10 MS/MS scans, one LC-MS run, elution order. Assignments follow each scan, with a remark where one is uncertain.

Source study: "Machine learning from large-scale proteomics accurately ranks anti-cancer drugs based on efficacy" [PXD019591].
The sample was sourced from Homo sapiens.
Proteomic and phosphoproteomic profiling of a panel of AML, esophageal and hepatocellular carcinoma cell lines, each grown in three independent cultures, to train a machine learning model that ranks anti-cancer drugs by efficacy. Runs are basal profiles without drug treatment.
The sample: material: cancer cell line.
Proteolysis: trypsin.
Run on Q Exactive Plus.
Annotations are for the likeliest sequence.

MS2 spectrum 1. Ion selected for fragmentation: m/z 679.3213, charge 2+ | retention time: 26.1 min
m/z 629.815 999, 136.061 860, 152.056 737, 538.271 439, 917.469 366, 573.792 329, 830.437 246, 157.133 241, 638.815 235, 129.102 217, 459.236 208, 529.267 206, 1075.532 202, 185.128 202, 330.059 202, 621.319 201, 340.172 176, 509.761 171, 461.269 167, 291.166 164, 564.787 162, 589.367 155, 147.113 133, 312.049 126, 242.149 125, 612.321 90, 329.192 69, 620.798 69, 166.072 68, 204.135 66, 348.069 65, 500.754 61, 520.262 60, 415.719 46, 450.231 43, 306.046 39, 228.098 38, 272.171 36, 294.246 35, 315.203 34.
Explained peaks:
m/z 147.113: y1+
m/z 204.135: y2+
m/z 291.166: y3+
m/z 461.269: y5+
m/z 589.367: y6+
m/z 185.128: b2+
m/z 242.149: b3+
m/z 129.102: y1-H2O+
m/z 830.437: y9-H3PO4+
m/z 415.719: y9-H3PO4++
m/z 917.469: y10-H3PO4+
m/z 459.236: y10-H3PO4++
m/z 509.761: y11-H3PO4++
m/z 1075.532: y12-H3PO4+
m/z 538.271: y12-H3PO4++
m/z 573.792: y13-H3PO4++
m/z 157.133: a2+
Match: LAGTSGS[+79.9663]DKGLSGK [probable]
Mods: phosphorylation on S7; Molecular formula: C52H93N16O24P; Monoisotopic mass: 1356.6286 Da; Source protein: Thymocyte nuclear protein 1 (THYN1, Q9P016); Precursor neutral mass: 1356.628 Da

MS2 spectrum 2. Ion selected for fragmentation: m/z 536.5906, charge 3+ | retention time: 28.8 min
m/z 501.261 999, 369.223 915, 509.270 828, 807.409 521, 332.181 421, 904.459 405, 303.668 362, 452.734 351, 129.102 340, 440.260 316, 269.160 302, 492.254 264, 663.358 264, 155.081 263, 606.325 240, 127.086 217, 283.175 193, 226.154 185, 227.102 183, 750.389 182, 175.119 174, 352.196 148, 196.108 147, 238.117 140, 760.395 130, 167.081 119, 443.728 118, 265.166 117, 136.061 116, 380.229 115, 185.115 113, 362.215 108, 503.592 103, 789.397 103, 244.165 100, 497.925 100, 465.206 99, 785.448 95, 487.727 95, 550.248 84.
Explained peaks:
m/z 175.119: y1+
m/z 369.223: y3+
m/z 185.115: y3++
m/z 440.260: y4+
m/z 269.160: y5++
m/z 550.248: y11++
m/z 155.081: b2+
m/z 283.175: b3+
m/z 380.229: b4+
m/z 509.270: b5+
m/z 606.325: b6+
m/z 303.668: b6++
m/z 352.196: b7++
m/z 760.395: b8+
m/z 904.459: b10+
m/z 452.734: b10++
m/z 663.358: y7-H3PO4+
m/z 332.181: y7-H3PO4++
m/z 750.389: y8-H3PO4+
m/z 807.409: y9-H3PO4+
m/z 501.261: y11-H3PO4++
m/z 265.166: b3-H2O+
m/z 362.215: b4-H2O+
m/z 443.728: b10-H2O++
m/z 127.086: a2+
m/z 226.154: PK internal
m/z 227.102: PE internal
Match: GPKPEPPGSGS[+79.9663]PAPPR [uncertain]; GPKPEPPGS[+79.9663]GSPAPPR [uncertain]
The doubt is over which residue is modified.
Source protein: G patch domain-containing protein 8 (GPATCH8, Q9UKJ3); Precursor neutral mass: 1606.750 Da

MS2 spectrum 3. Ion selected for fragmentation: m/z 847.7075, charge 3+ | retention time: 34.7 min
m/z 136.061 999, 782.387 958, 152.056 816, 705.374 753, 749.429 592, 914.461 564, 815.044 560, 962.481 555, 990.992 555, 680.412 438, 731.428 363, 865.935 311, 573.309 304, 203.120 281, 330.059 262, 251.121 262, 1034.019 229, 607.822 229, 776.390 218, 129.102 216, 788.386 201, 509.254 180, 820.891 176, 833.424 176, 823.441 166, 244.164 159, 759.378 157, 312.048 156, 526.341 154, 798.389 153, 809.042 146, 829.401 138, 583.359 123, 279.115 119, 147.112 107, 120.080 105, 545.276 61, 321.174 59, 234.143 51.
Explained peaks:
m/z 147.112: y1+
m/z 234.143: y2+
m/z 321.174: y3+
m/z 509.254: y5+
m/z 705.374: y7+
m/z 833.424: y8+
m/z 573.309: y11++
m/z 798.389: y15++
m/z 279.115: b2+
m/z 129.102: y1-H2O+
m/z 607.822: y12-H3PO4++
m/z 251.121: a2+
m/z 815.044: parent-H3PO4+++
m/z 120.080: F immonium
Match: FMEQSRS[+79.9663]PSVS[+79.9663]PSKQPVSTSSK [uncertain]; FMEQS[+79.9663]RSPSVS[+79.9663]PSKQPVSTSSK [outside chance]; FMEQSRSPS[+79.9663]VS[+79.9663]PSKQPVSTSSK [outside chance]
The doubt is over which residue is modified.
Precursor neutral mass: 2540.101 Da

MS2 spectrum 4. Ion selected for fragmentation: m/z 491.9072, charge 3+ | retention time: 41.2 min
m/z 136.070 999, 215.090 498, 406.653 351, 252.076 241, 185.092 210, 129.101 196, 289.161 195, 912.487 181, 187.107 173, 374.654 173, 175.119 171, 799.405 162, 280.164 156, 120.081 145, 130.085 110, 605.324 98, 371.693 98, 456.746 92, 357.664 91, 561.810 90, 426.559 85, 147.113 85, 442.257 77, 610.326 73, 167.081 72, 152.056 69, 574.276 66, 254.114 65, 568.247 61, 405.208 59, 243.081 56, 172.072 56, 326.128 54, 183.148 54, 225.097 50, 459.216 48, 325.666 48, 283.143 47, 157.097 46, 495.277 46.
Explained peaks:
m/z 147.113: y1+
m/z 405.208: y4+
m/z 605.324: y6+
m/z 371.693: y7++
m/z 799.405: y8+
m/z 912.487: y9+
m/z 456.746: y9++
m/z 561.810: y11++
m/z 185.092: b2+
m/z 129.101: y1-H2O+
m/z 130.085: y1-NH3+
m/z 167.081: b2-H2O+
m/z 254.114: b3-H3PO4+
m/z 157.097: a2+
Match: SPS[+79.9663]PLLGHSLGNSK [favoured]; S[+79.9663]PSPLLGHSLGNSK [outside chance]
The doubt is over which residue is modified.
Source protein: Microtubule-associated serine/threonine-protein kinase 4 (MAST4, O15021); Precursor neutral mass: 1472.700 Da

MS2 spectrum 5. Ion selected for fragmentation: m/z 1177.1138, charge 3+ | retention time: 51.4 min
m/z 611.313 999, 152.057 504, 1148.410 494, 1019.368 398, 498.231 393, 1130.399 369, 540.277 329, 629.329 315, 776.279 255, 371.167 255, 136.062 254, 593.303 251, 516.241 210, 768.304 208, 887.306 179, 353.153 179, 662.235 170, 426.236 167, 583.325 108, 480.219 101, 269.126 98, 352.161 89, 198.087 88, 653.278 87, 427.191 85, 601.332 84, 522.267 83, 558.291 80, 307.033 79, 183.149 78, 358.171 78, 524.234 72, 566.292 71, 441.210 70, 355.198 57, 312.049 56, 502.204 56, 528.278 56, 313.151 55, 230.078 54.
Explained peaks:
m/z 371.167: y3+
m/z 502.204: y4+
m/z 662.235: y5+
m/z 776.279: y6+
m/z 1019.368: y8+
m/z 1148.410: y9+
m/z 358.171: b5+
m/z 516.241: b7+
m/z 629.329: b8+
m/z 353.153: y3-H2O+
m/z 887.306: y7-H2O+
m/z 1130.399: y9-H2O+
m/z 198.087: b3-H2O+
m/z 269.126: b4-H2O+
m/z 441.210: b6-H2O+
m/z 498.231: b7-H2O+
m/z 611.313: b8-H2O+
m/z 601.332: a8+
m/z 230.078: ND internal
Match: GASAATGIPLES[+79.9663]DEDSNDNDNDIENENC[+57.0215]MHTN [uncertain]; GASAATGIPLESDEDS[+79.9663]NDNDNDIENENC[+57.0215]MHTN [uncertain]
The doubt is over which residue is modified.
Source protein: Ubiquitin carboxyl-terminal hydrolase 15 (USP15, Q9Y4E8); Precursor neutral mass: 3528.320 Da

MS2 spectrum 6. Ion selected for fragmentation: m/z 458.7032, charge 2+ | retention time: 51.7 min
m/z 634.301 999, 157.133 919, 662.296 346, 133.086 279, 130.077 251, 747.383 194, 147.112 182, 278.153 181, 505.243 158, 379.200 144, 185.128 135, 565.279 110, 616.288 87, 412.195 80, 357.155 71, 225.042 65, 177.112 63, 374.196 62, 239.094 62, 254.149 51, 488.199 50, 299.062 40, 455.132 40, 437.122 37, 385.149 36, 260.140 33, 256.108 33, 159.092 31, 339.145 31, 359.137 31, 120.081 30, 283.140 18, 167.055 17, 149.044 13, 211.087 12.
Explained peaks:
m/z 147.112: y1+
m/z 278.153: y2+
m/z 379.200: y3+
m/z 565.279: y4+
m/z 283.140: y4++
m/z 185.128: b2+
m/z 260.140: y2-H2O+
m/z 634.301: y5-H3PO4+
m/z 747.383: y6-H3PO4+
m/z 374.196: y6-H3PO4++
m/z 254.149: b3-H3PO4+
m/z 157.133: a2+
m/z 437.122: S[+79.9663]WT-H2O internal
m/z 455.132: S[+79.9663]WT internal
m/z 159.092: W immonium
Match: AIS[+79.9663]WTMK [secure]
Mods: phosphorylation on S3; Molecular formula: C38H62N9O13PS; Monoisotopic mass: 915.3925 Da; Source protein: SAM domain-containing protein SAMSN-1 (SAMSN1, Q9NSI8); Precursor neutral mass: 915.392 Da

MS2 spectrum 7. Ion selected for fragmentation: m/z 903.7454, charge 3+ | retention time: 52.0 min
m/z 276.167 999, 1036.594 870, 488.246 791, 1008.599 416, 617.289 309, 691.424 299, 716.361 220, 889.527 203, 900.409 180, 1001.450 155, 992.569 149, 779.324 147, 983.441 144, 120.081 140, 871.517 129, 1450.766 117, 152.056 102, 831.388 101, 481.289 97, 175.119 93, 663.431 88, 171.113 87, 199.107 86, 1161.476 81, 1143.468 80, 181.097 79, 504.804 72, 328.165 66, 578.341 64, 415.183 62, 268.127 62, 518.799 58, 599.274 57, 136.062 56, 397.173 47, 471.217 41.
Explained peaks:
m/z 175.119: y1+
m/z 276.167: y2+
m/z 488.246: y4+
m/z 617.289: y5+
m/z 716.361: y6+
m/z 831.388: y7+
m/z 171.113: b2+
m/z 481.289: b5+
m/z 578.341: b6+
m/z 691.424: b7+
m/z 889.527: b9+
m/z 1036.594: b10+
m/z 518.799: b10++
m/z 1450.766: b14+
m/z 471.217: y4-NH3+
m/z 599.274: y5-H2O+
m/z 900.409: y8-H3PO4+
m/z 1001.450: y9-H3PO4+
m/z 1161.476: y10-H3PO4+
m/z 871.517: b9-H2O+
m/z 663.431: a7+
m/z 1008.599: a10+
m/z 181.097: PT-H2O internal
m/z 199.107: PT internal
m/z 415.183: PTSE internal
m/z 120.081: F immonium
Match: LGPGRPLPTFPTSEC[+57.0215]TS[+79.9663]DVEPDTR [probable]
Mods: carbamidomethylation on C15 and phosphorylation on S17; Molecular formula: C112H178N31O43PS; Monoisotopic mass: 2708.2153 Da; Source protein: ATP-dependent RNA helicase DDX54 (DDX54, Q8TDD1); Precursor neutral mass: 2708.214 Da

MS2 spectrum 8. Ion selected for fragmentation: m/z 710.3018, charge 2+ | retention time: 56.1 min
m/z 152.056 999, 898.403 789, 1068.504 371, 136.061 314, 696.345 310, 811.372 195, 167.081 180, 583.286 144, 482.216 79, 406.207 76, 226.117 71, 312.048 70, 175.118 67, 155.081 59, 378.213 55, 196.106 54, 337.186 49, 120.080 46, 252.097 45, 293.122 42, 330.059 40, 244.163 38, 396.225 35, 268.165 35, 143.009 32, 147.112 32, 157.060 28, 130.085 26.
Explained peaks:
m/z 175.118: y1+
m/z 482.216: y3+
m/z 696.345: y5+
m/z 811.372: y6+
m/z 898.403: y7+
m/z 1068.504: y9+
m/z 583.286: y10++
m/z 157.060: b2-H3PO4+
m/z 155.081: PG internal
m/z 268.165: PGL internal
m/z 120.080: F immonium
Match: SS[+79.9663]PGLSDTIFC[+57.0215]R [favoured]; S[+79.9663]SPGLSDTIFC[+57.0215]R [outside chance]
The doubt is over which residue is modified.
Source protein: Ubiquitin carboxyl-terminal hydrolase MINDY-3 (MINDY3, Q9H8M7); Precursor neutral mass: 1418.589 Da

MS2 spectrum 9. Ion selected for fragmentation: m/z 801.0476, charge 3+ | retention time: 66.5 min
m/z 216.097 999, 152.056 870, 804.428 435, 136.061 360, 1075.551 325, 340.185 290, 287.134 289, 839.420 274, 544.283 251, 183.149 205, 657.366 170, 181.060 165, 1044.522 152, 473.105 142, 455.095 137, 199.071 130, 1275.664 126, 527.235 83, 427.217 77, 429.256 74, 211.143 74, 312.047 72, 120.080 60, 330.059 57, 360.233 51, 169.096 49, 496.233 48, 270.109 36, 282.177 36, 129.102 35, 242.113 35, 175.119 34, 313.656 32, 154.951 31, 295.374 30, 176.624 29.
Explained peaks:
m/z 360.233: y3+
m/z 527.235: y4+
m/z 216.097: b2+
m/z 287.134: b3+
m/z 129.102: y1-H2O+
m/z 429.256: y4-H3PO4+
m/z 544.283: y5-H3PO4+
m/z 657.366: y6-H3PO4+
m/z 804.428: y7-H3PO4+
m/z 1075.551: y10-H3PO4+
m/z 1275.664: y12-H3PO4+
m/z 839.420: y16-H3PO4++
m/z 1044.522: y20-H3PO4++
m/z 199.071: b2-NH3+
m/z 270.109: b3-NH3+
m/z 169.096: AP internal
m/z 183.149: PL-CO internal
m/z 211.143: PL internal
m/z 340.185: PLE internal
m/z 427.217: PLES internal
m/z 120.080: F immonium
Match: SQAPLESSLDSLGDVFLDS[+79.9663]GRK [probable]
Mods: phosphorylation on S19; Molecular formula: C99H162N27O40P; Monoisotopic mass: 2400.1210 Da; Source protein: Nuclear mitotic apparatus protein 1 (NUMA1, Q14980); Precursor neutral mass: 2400.121 Da

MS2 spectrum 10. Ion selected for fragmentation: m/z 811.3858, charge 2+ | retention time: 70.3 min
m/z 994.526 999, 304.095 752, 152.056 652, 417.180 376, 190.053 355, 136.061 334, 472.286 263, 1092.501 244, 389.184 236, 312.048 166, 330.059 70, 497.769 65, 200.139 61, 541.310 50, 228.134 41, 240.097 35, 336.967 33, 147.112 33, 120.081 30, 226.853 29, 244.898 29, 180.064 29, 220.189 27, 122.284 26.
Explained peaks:
m/z 472.286: y4+
m/z 1092.501: y9+
m/z 190.053: b1+
m/z 304.095: b2+
m/z 417.180: b3+
m/z 541.310: y5-H3PO4+
m/z 994.526: y9-H3PO4+
m/z 497.769: y9-H3PO4++
m/z 240.097: b2-CH4SO+
m/z 389.184: a3+
m/z 200.139: NL-CO internal
m/z 228.134: NL internal
Match: [+42.0106]-M[+15.9949]NLLPNIES[+79.9663]PVTR [secure]
Mods: acetylation on the N-terminus, oxidation on M1 and phosphorylation on S9; Molecular formula: C66H113N18O25PS; Monoisotopic mass: 1620.7583 Da; Source protein: 26S proteasome regulatory subunit 6A (PSMC3, P17980); Precursor neutral mass: 1620.757 Da